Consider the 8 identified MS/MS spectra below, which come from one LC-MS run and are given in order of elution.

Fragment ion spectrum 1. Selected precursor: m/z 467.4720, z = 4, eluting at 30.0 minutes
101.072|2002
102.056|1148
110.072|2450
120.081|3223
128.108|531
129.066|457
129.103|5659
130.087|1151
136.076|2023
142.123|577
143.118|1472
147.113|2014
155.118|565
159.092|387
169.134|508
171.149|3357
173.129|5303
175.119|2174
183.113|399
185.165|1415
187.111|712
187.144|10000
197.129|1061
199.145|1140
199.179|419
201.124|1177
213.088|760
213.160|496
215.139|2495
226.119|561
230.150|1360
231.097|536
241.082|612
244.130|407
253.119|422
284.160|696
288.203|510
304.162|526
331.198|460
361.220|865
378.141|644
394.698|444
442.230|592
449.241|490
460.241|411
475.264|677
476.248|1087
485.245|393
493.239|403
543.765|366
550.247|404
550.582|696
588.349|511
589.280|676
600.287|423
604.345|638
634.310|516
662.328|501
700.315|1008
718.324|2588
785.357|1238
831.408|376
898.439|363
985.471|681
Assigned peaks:
175.119  y1 +R
361.220  y3 +SV
476.248  y4 +N(deam)
604.345  y5 +K
589.280  y14+++
201.124  b2 +TV
183.113  b2-H2O
173.129  a2
101.072  imm Q
102.056  imm E
110.072  imm H
120.081  imm F
136.076  imm Y
Best candidate: TVQEHYQDFDKN(deam)SVR (85%); alternatively other (15%)
Backbone bonds with an ion: 6 of 14
Protein match: Cytochrome P450 1A2 (CYP1A2, P05177)
Location: 267-281
Likely interfering peptide: VVLTSLGQDHNSK, 3+, precursor 466.58. Ions: y1 147.113, b2 199.145, y4 485.245, y7 785.357, y8 898.439, y9 985.471

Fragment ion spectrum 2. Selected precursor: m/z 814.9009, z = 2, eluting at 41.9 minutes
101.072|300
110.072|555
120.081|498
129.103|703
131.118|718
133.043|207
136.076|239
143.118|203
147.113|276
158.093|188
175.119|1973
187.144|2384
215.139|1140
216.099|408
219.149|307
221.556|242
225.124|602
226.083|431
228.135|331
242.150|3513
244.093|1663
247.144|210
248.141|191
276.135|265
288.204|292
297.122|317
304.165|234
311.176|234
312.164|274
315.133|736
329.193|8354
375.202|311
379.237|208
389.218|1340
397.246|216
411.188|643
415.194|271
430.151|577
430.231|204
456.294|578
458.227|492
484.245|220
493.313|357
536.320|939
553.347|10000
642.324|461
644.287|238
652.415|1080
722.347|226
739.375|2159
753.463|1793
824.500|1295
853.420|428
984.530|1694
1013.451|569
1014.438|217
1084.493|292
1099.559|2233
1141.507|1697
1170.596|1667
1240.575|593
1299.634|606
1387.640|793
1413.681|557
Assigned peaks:
175.119  y1 +R
288.204  y2 +I
456.294  y4 +PA
553.347  y5 +P
652.415  y6 +V
753.463  y7 +T
824.500  y8 +A
984.530  y9 +C(cam)
1099.559  y10 +D
1170.596  y11 +A
1299.634  y12 +E
1413.681  y13 +N
215.139  b2 +TL
458.227  b4 +NE
644.287  b6 +AD
158.093  y1-NH3
536.320  y5-NH3
311.176  b3-H2O
187.144  a2
430.231  a4
216.099  int NE-CO
226.083  int NE-H2O
228.135  int LN
244.093  int NE
297.122  int NEA-H2O
315.133  int NEA
379.237  int PPAI
133.043  imm C(cam)
Best candidate: TLNEADC(cam)ATVPPAIR picked at isotope +1 (90%)
Backbone bonds with an ion: 12 of 14
Protein match: Succinate dehydrogenase [ubiquinone] flavoprotein subunit, mitochondrial (SDHA, P31040)
Location: 648-662

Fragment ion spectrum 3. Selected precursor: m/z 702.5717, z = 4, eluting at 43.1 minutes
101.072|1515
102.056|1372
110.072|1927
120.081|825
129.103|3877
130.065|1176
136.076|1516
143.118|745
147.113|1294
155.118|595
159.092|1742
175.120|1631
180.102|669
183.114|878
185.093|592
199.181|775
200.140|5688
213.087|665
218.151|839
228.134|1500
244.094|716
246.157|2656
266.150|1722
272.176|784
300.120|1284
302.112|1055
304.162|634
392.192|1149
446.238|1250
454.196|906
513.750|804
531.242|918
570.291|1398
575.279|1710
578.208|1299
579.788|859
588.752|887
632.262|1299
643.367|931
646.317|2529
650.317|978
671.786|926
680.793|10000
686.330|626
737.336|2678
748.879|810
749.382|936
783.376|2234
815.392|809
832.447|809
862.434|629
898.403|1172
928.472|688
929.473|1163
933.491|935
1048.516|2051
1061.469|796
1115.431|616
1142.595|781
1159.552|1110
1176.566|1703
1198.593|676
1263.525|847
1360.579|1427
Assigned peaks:
175.120  y1 +R
246.157  y2 +A
446.238  y4 +AE
575.279  y5 +E
646.317  y6 +A
783.376  y7 +H
392.192  y7++
898.403  y8 +D
1061.469  y9 +Y
531.242  y9++
588.752  y10++ +D
1263.525  y11 +S
632.262  y11++
1360.579  y12 +P
680.793  y12++
454.196  y12+++
737.336  y13++ +L
671.786  y12-H2O++
185.093  int PS
300.120  int PSD
302.112  int DW
578.208  int PSDYD
102.056  imm E
110.072  imm H
136.076  imm Y
159.092  imm W
Best candidate: (ac)-M(ox)DKEETKDWILPSDYDHAEAEAR (90%)
Backbone bonds with an ion: 12 of 22
Protein match: Calumenin (CALU, O43852)
Location: 249-271

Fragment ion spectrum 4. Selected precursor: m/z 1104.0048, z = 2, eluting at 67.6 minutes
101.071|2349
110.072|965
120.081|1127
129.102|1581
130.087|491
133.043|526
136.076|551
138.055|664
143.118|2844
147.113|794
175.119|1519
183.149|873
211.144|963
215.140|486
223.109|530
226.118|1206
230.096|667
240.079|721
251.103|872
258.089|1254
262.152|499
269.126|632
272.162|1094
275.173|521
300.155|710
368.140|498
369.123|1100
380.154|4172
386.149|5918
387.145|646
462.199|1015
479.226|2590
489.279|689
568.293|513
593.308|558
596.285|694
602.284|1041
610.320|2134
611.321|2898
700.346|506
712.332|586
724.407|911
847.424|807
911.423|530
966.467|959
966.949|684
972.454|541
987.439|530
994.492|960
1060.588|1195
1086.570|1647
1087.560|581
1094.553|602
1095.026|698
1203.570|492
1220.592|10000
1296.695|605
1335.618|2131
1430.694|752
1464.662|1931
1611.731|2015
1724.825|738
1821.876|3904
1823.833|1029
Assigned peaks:
175.119  y1 +R
262.152  y2 +S
489.279  y4 +NI
847.424  y7 +TQE
994.492  y8 +F
1220.592  y10 +PE
1335.618  y11 +D
1464.662  y12 +E
1611.731  y13 +F
1724.825  y14 +L
1821.876  y15 +P
911.423  y15++
258.089  b2 +C(cam)P
386.149  b3 +Q
596.285  b5 +PL
987.439  b8 +FED
1203.570  y10-NH3
602.284  y10-NH3++
966.467  y16-H2O++
966.949  y16-NH3++
240.079  b2-H2O
368.140  b3-H2O
369.123  b3-NH3
133.043  a1
230.096  a2
568.293  a5
183.149  int PL-CO
211.144  int PL
226.118  int PQ
101.071  imm Q
120.081  imm F
Best candidate: C(cam)PQPLFEDPEFTQENISR (99%)
Backbone bonds with an ion: 12 of 17
Protein match: Receptor-transporting protein 3 (RTP3, Q9BQQ7)
Location: 96-113

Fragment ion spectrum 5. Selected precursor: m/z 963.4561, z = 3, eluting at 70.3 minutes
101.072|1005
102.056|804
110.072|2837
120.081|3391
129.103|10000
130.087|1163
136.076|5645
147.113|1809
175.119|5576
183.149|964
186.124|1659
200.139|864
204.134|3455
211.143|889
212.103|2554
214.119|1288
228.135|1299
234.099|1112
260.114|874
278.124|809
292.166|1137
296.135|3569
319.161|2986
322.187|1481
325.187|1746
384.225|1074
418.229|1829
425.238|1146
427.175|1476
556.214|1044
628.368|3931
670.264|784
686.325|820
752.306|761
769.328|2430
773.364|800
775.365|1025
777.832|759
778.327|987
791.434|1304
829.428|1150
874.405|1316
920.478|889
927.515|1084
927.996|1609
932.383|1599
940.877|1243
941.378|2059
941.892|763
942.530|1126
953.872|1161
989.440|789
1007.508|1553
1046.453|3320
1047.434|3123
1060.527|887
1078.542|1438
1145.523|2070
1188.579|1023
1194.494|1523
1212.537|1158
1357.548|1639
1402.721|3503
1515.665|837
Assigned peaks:
147.113  y1 +K
204.134  y2 +G
319.161  y3 +D
418.229  y4 +V
628.368  y6 +PI
791.434  y7 +Y
920.478  y8 +E
1007.508  y9 +S
1078.542  y10 +A
1402.721  y13 +PNL
296.135  b3 +GTH
427.175  b4 +M
556.214  b5 +E
670.264  b6 +N
769.328  b7 +V
932.383  b8 +Y
1047.434  b9 +D
1194.494  b10 +F
1357.548  b11 +Y
129.103  y1-H2O
130.087  y1-NH3
186.124  y2-H2O
1060.527  y10-H2O
278.124  b3-H2O
752.306  b7-NH3
183.149  int PI-CO
200.139  int NL-CO
211.143  int PI
212.103  int PN
214.119  int NV
228.135  int NL
292.166  int YK
325.187  int PNL
425.238  int PIVD
102.056  imm E
110.072  imm H
120.081  imm F
136.076  imm Y
Best candidate: GTHMENVYDFYKPNLASEYPIVDGK picked at isotope +1 (90%)
Backbone bonds with an ion: 19 of 24
Protein match: Hydroxymethylglutaryl-CoA synthase, mitochondrial (HMGCS2, P54868)
Location: 232-256

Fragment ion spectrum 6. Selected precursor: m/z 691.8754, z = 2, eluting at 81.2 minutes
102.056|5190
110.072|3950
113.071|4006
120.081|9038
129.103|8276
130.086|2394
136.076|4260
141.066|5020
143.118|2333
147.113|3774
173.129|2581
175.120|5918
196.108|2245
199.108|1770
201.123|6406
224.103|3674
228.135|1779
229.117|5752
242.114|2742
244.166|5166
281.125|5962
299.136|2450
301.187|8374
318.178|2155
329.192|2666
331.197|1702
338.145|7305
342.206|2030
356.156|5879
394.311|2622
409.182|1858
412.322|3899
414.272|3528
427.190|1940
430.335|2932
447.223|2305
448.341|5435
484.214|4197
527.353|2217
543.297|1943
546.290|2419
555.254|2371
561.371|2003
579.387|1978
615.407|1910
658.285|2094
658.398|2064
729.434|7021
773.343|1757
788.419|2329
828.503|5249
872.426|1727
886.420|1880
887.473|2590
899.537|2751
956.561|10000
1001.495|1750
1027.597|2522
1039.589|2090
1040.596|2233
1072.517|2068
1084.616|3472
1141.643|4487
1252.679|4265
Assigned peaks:
147.113  y1 +K
244.166  y2 +P
301.187  y3 +G
414.272  y4 +I
527.353  y5 +L
658.398  y6 +M
729.434  y7 +A
828.503  y8 +V
899.537  y9 +A
956.561  y10 +G
1027.597  y11 +A
1084.616  y12 +G
1141.643  y13 +G
141.066  b1 +(carb)-P
242.114  b2 +T
299.136  b3 +G
356.156  b4 +G
427.190  b5 +A
484.214  b6 +G
555.254  b7 +A
129.103  y1-H2O
130.086  y1-NH3
224.103  b2-H2O
281.125  b3-H2O
338.145  b4-H2O
409.182  b5-H2O
113.071  a1
228.135  int GAV
Best candidate: (carb)-PTGGAGAVAMLIGPK (99%)
Backbone bonds with an ion: 14 of 14
Protein match: Hydroxymethylglutaryl-CoA synthase, mitochondrial (HMGCS2, P54868)
Location: 207-221

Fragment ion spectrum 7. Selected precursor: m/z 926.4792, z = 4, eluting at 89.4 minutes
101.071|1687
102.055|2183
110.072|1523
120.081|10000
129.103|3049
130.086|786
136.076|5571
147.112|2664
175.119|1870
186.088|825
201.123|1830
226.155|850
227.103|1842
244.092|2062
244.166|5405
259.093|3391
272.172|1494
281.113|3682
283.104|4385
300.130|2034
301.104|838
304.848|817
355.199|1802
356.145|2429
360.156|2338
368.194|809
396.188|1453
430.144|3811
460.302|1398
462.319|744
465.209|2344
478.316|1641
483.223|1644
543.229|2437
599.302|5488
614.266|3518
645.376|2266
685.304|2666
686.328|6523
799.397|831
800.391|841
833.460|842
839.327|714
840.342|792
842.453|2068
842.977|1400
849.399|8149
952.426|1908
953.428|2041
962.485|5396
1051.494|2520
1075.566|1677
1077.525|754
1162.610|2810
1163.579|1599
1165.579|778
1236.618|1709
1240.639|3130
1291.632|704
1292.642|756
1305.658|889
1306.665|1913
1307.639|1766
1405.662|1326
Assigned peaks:
147.112  y1 +K
244.166  y2 +P
599.302  y5 +PEE
686.328  y6 +S
849.399  y7 +Y
962.485  y8 +L
1075.566  y9 +L
1162.610  y10 +S
1291.632  y11 +E
1405.662  y12 +N
1305.658  y22++
186.088  b2 +QG
300.130  b3 +N
129.103  y1-H2O
130.086  y1-NH3
226.155  y2-H2O
355.199  y3-H2O
283.104  b3-NH3
396.188  b4-NH3
483.223  b5-NH3
101.071  a1
201.123  int LS
227.103  int PE
244.092  int NE
259.093  int EE
356.145  int PEE
102.055  imm E
136.076  imm Y
1292.642  y11 isotope
Best candidate: QGNLSLPLNRELVEKVTNEYNESLLYSPEEPK (90%)
Backbone bonds with an ion: 13 of 31
Protein match: NAD kinase 2, mitochondrial (NADK2, Q4G0N4)
Location: 341-372

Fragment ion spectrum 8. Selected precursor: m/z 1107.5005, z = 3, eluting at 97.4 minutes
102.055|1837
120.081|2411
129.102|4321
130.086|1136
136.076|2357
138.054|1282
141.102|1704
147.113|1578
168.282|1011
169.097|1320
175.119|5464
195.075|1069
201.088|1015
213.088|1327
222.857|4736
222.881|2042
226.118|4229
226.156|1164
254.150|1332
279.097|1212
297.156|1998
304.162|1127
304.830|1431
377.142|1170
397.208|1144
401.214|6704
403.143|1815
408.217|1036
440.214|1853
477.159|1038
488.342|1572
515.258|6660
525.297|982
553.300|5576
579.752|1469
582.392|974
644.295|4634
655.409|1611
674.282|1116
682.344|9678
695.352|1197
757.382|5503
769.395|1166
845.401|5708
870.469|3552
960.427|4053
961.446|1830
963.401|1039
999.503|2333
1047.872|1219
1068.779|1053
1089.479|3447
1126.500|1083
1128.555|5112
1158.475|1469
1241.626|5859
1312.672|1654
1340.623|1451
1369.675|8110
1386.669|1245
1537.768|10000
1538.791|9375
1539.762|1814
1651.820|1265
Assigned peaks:
175.119  y1 +R
304.162  y2 +E
401.214  y3 +P
515.258  y4 +N
644.295  y5 +E
757.382  y6 +L
870.469  y7 +I
999.503  y8 +E
1128.555  y9 +E
1241.626  y10 +L
1312.672  y11 +A
1369.675  y12 +G
1537.768  y14 +PA
769.395  y14++
1651.820  y15 +N
297.156  b3-CH4SO
141.102  int PA-CO
169.097  int PA
201.088  int AE
226.118  int PAG
279.097  int YD
403.143  int DESA
102.055  imm E
136.076  imm Y
Best candidate: (carb)-M(ox)AVDALEYDESAEDANPAGALEEILENPER (90%)
Backbone bonds with an ion: 14 of 29
Protein match: Transcription elongation factor SPT6 (SUPT6H, Q7KZ85)
Location: 1069-1098

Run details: Biological source: Homo sapiens. Sample conditions: material: liver tissue; method: LC-MS/MS, Q Exactive HF. Digestion was done with trypsin. Peptide fragmentation: HCD.